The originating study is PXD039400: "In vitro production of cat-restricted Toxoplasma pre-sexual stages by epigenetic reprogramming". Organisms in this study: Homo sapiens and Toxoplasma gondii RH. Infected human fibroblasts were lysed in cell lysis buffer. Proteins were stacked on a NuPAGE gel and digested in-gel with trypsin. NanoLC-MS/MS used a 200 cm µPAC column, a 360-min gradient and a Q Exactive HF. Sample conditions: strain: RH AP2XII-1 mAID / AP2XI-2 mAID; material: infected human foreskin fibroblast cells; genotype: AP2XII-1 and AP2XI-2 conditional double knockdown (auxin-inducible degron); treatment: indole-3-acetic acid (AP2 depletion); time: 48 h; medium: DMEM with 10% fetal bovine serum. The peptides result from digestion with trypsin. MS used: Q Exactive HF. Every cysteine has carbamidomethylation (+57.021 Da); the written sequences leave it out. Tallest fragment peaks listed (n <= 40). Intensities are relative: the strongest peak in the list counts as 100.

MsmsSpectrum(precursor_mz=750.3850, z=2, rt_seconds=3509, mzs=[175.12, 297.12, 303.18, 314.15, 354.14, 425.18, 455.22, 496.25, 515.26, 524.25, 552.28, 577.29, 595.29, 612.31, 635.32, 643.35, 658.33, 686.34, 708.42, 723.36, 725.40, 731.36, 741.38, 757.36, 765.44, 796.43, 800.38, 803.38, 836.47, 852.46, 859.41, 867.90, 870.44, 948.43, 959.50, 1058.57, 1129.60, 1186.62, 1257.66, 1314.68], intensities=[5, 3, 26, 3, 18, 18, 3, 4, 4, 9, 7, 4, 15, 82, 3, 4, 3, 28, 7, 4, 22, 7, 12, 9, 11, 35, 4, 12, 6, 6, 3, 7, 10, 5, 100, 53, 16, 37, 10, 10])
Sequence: QGGAGAVYALPPDQR
Confidence: 99%
Alternatives: none found
PTMs: none
Elemental formula: C65H102N20O21
Precursor mass error: +1.7 ppm
Explained intensity: 80%
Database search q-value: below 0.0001
Fragment assignments: 175.12 y1 | 297.12 b4-NH3 | 303.18 y2 | 314.15 b4 | 354.14 b5-NH3 | 425.18 b6-NH3 | 515.26 y4 | 524.25 b7-NH3 | 595.29 y5-NH3 | 612.31 y5 | 725.40 y6 | 741.38 precursor-H2O²⁺ | 757.36 b9-H2O | 796.43 y7 | 870.44 b10-H2O | 959.50 y8 | 1058.57 y9 | 1129.60 y10 | 1186.62 y11 | 1257.66 y12 | 1314.68 y13